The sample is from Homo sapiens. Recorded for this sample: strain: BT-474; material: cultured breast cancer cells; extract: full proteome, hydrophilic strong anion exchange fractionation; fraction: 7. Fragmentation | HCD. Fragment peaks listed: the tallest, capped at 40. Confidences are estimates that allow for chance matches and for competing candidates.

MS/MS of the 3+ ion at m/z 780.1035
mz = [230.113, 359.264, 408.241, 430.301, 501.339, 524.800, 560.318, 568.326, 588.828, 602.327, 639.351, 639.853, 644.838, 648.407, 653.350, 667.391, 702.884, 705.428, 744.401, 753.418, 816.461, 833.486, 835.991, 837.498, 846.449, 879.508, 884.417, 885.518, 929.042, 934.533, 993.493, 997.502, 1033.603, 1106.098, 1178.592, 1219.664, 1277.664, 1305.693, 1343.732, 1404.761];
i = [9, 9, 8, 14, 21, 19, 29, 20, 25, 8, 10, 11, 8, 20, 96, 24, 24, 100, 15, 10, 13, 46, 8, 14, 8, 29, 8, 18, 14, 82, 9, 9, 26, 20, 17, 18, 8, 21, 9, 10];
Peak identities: y7 = 705.428; b13^2 = 653.350; y8 = 833.486; b11^2 = 560.318; y10 = 1033.603; b12^2 = 588.828; b14^2 = 702.884; b6 = 667.391; y5 = 501.339; b13 = 1305.693; y6 = 648.407; b10^2 = 524.800; y12 = 1219.664; b15-18^2 = 744.401; b8 = 837.498; y4 = 430.301; y8-17 = 816.461; b14 = 1404.761; internal TQ = 230.113; b13-17^2 = 644.838
Rank 1: VLGLHFLGPNAGEVTQGFALGIK
Confidence: 99%
Chemical formula: C109H172N28O29
Error: +1.8 ppm
Matched intensity: 64%
Source protein: Thioredoxin reductase 2, mitochondrial (TXNRD2, Q9NNW7)